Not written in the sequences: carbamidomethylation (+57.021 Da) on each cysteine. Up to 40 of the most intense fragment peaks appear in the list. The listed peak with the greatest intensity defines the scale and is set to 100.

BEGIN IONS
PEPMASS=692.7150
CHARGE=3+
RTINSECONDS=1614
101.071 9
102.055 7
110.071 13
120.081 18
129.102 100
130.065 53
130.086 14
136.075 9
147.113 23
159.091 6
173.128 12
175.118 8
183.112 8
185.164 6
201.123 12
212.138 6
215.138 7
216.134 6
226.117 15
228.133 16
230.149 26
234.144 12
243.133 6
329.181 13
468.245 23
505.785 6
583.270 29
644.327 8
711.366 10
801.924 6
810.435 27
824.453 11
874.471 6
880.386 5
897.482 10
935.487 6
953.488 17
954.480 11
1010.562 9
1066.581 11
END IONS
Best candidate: AGVTKPQTNLLELKN[Deamidated]SFSK, very strong
PTMs: deamidation on N15
Monoisotopic mass: 2075.1263 Da
Intensity explained: 80%
Measured neutral mass: 2075.123 Da
Stretches of unproven order: A1-V3, P6-N9, S16-F17
Fragment matches:
101.071  a2
102.055  immonium E
120.081  immonium F
129.102  y1-H2O
130.086  y1-NH3
147.113  y1
173.128  internal-VT-CO
183.112  internal-VT-H2O
201.123  internal-VT
212.138  internal-TK-H2O
215.138  internal-LE-CO
216.134  y2-H2O
226.117  internal-PQ
228.133  b3
230.149  internal-TK
234.144  y2
243.133  internal-LE
329.181  b4
468.245  y4
505.785  b10^2
583.270  y5
711.366  y6
801.924  y14-NH3^2
810.435  y14^2
824.453  y7
874.471  y15^2
897.482  b9
935.487  y8-H2O
953.488  y8
1010.562  b10
1066.581  y9

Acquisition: Species sampled: Homo sapiens. Sample details: material: ejaculated spermatozoa. Peptides were generated by digestion with trypsin. Note that fragmentation was by HCD.